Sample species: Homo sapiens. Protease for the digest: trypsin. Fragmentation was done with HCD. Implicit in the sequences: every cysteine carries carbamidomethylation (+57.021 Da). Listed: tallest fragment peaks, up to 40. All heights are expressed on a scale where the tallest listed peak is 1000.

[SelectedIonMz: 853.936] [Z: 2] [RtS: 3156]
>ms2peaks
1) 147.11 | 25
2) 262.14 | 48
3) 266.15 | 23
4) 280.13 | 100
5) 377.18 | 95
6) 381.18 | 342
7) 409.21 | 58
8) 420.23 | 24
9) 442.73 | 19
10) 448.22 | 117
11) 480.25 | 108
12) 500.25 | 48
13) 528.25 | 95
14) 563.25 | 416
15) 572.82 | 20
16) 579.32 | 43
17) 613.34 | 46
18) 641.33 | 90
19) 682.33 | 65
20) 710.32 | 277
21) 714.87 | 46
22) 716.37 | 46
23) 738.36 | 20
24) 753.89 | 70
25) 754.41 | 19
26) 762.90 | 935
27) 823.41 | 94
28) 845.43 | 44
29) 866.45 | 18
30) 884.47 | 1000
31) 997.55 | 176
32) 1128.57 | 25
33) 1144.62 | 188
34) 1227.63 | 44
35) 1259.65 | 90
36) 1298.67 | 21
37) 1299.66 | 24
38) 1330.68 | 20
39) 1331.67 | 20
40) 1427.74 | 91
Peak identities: y1 (147.11); y2 (262.14); y3 (409.21); y4 (480.25); y5 (579.32); y6 (716.37); y8 (884.47); y8++ (442.73); y9 (997.55); y10 (1144.62); y10++ (572.82); y11 (1259.65); y12 (1330.68); y13 (1427.74); y14++ (762.90); b3 (280.13); b4 (377.18); b5 (448.22); b6 (563.25); b7 (710.32); b8 (823.41); b12 (1227.63); b13 (1298.67); y8-H2O (866.45); y14-H2O++ (753.89); b13-NH3++ (641.33); a5 (420.23); a7 (682.33); int(APP) (266.15); int(PPAD) (381.18); b13 iso1 (1299.66)
Assignment: [Gln->pyro-Glu]-QAPPADFIPAHVAFDK
Chance of being right: 0.99
Chemical formula: C81H115N19O22
From protein: EF-hand domain-containing protein 1 (EFHC1, Q5JVL4)
Observed mass: 1705.857 Da